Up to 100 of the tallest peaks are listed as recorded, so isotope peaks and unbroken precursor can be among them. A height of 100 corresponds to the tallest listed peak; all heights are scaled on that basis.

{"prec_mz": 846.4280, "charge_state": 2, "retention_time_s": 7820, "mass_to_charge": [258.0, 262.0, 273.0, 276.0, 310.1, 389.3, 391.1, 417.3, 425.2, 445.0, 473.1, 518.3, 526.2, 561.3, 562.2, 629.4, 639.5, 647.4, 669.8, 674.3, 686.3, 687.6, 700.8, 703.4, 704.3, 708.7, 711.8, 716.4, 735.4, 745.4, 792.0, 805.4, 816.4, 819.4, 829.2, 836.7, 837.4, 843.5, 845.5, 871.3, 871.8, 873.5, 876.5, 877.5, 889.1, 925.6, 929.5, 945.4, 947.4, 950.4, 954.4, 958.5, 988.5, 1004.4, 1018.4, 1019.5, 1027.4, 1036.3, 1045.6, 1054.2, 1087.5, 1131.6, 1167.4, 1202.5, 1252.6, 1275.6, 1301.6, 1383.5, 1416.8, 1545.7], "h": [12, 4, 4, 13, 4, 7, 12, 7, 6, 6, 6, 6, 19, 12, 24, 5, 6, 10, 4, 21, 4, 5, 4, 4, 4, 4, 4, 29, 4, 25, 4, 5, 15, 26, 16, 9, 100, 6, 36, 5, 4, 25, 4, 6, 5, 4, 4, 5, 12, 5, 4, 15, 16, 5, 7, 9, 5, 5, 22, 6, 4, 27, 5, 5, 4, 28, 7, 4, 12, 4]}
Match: FLGVTEGN[+0.9840]GAALGLDEK (99%)
Matched intensity: 61% | Backbone bonds with an ion: 13 of 16 | From protein: ABC-type transporter, periplasmic subunit family 3 (dsmv_3529, S7ULR5) | Protein positions: 277-293 | Species: Desulfococcus multivorans | Measured neutral mass: 1690.841 Da
Matched peaks: 276.0 is y2, 389.3 is a4, 391.1 is y3, 417.3 is b4, 518.3 is b5, 561.3 is y5, 629.4 is b6-H2O, 647.4 is b6, 674.3 is y6, 686.3 is b7-H2O, 716.4 is y15++, 745.4 is y7, 816.4 is y8, 819.4 is b8, 837.4 is p-H2O++, 873.5 is y9, 876.5 is b9, 929.5 is b10-H2O, 947.4 is b10, 988.5 is y10, 1018.4 is b11, 1027.4 is y11-H2O, 1045.6 is y11, 1131.6 is b12, 1275.6 is y13, 1301.6 is b14, 1416.8 is b15, 1545.7 is b16

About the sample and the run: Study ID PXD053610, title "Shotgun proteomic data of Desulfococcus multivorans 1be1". The sample originates from Desulfococcus multivorans DSM 2059. Recorded for this sample: strain: 1be1 (DSM 2059); material: cells; extract: whole-cell lysate, tryptic digest (soluble proteins, shotgun). The protease here was trypsin. Which instrument? Bruker Daltonics amaZon series. Fragment masses are of low resolution, good to about 0.5 m/z.